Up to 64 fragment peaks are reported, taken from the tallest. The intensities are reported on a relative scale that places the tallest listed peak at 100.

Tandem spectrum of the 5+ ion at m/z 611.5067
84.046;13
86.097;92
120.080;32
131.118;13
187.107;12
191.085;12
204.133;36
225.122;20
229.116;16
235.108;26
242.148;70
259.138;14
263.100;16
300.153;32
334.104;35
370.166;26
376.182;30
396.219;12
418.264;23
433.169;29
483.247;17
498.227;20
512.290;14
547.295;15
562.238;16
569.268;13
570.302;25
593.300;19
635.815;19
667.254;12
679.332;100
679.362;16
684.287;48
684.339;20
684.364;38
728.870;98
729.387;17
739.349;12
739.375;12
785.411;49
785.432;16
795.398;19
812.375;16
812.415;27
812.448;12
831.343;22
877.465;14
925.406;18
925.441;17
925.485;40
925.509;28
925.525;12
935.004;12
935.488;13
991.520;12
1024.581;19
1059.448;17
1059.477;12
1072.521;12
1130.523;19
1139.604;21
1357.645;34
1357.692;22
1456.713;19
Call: IQPGSQQADFLDALIVSMDVIQHETIGK
Est. probability: 99%
Modified residues: none; Elemental formula: C134H217N35O44S; Calculated mass: 3052.5539 Da; Mass error: -18.6 ppm; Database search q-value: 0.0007; Protein: X-ray repair cross-complementing protein 5 (XRCC5, P13010); Protein positions: 98-125; Species: Homo sapiens; Order not shown by the fragments: I1-Q2, P3-G4, A8-D9, A13-L14, T25-I26, G27-K28
Annotation: 204.133 = y2, 418.264 = y4, 547.295 = y5, 684.364 = y6, 812.415 = y7, 925.509 = y8, 1024.581 = y9, 1139.604 = y10, 570.302 = y10(2+), 635.815 = y11(2+), 1357.692 = y12, 679.332 = y12(2+), 1456.713 = y13, 728.870 = y13(2+), 785.411 = y14(2+), 877.465 = y16(2+), 935.004 = y17(2+), 991.520 = y18(2+), 242.148 = b2, 396.219 = b4, 483.247 = b5, 739.375 = b7, 925.441 = b9, 1072.521 = b10, 187.107 = y2-NH3, 795.398 = y7-NH3, 225.122 = b2-NH3, 593.300 = b6-H2O, 229.116 = int. LD, 235.108 = int. DF-CO, 263.100 = int. DF, 300.153 = int. LDA, 334.104 = int. SMD, 376.182 = int. DFL, 433.169 = int. VSMD, 498.227 = int. PGSQQ, 569.268 = int. PGSQQA, 86.097 = imm. L/I, 120.080 = imm. F

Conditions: Sample from Homo sapiens. Conditions of this sample: strain: 201B7 induced pluripotent stem cell line (passage 32); material: cell lysate tryptic digest. The digestion used trypsin. Run on TripleTOF 5600.